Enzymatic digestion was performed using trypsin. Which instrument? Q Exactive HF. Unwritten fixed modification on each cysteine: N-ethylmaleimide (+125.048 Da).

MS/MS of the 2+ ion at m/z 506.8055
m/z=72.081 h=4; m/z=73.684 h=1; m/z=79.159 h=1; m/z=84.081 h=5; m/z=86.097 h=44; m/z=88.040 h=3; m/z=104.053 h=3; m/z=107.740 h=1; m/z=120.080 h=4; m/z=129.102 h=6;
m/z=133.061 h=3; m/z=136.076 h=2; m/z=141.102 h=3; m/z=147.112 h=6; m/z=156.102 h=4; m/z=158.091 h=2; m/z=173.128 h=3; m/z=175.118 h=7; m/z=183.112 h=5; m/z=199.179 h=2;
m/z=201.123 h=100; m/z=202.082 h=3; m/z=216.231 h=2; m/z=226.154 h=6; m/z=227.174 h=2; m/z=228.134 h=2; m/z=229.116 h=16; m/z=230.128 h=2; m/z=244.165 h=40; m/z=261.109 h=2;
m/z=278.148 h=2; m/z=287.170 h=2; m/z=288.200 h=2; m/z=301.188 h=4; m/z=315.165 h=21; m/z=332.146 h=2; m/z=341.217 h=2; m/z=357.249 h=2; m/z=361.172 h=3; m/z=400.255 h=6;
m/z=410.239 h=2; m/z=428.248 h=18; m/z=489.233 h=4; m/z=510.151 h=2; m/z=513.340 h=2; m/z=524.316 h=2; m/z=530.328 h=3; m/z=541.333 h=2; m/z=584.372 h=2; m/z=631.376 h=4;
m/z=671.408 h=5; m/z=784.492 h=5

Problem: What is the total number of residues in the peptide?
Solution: 9 residues long.

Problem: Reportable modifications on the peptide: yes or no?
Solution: None to report.

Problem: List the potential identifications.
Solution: DILSNLIPK (0.99)

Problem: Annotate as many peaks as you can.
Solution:
201.123 a2
86.097 imm. L/I
244.165 y2
315.165 int. LSN
428.248 int. ILSN
229.116 b2
226.154 y2-H2O
129.102 y1-H2O
147.112 y1
784.492 y7
84.081 imm. K-NH3
671.408 y6
202.082 int. SN
88.040 a1
584.372 y5
199.179 int. IL-CO
357.249 y3
227.174 int. IL
341.217 int. NLI
228.134 int. NL

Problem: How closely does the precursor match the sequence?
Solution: The calculated value is m/z 506.8055, and the resulting error is 0.0 ppm.

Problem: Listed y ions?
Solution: y1, y2, y3, y5, y6 and y7.

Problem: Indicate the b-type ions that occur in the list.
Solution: b2.